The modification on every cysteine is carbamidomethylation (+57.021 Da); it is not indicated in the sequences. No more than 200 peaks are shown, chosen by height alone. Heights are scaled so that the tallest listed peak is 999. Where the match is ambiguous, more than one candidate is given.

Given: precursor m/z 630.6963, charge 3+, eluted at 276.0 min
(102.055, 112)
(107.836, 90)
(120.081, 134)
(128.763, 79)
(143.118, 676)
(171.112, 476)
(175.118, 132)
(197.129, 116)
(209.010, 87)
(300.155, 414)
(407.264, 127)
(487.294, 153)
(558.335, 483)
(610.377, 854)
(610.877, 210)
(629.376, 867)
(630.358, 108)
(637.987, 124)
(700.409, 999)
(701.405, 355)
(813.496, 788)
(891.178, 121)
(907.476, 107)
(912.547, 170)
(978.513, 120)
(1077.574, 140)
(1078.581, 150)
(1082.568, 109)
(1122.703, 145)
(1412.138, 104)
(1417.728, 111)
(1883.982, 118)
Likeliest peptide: GIELEEPPLVLAAANVVR, probability 0.99
Modified residues: none; Species: Homo sapiens; Neutral mass: 1889.067 Da
Explained peaks: y1 175.118 | y4 487.294 | y5 558.335 | y7 700.409 | y8 813.496 | y9 912.547 | y11 1122.703 | y12++ 610.377 | b2 171.112 | b3 300.155 | b9 978.513 | b10 1077.574 | a2 143.118 | int PPLV 407.264 | imm E 102.055 | y12++ M+1 610.877 | b10 M+1 1078.581

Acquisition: Sample: Homo sapiens. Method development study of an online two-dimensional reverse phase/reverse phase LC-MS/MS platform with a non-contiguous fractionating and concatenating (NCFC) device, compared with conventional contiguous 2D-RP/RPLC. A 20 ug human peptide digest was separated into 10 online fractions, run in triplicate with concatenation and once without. Experimental condition: fraction: 01. How were the ions fragmented? By HCD.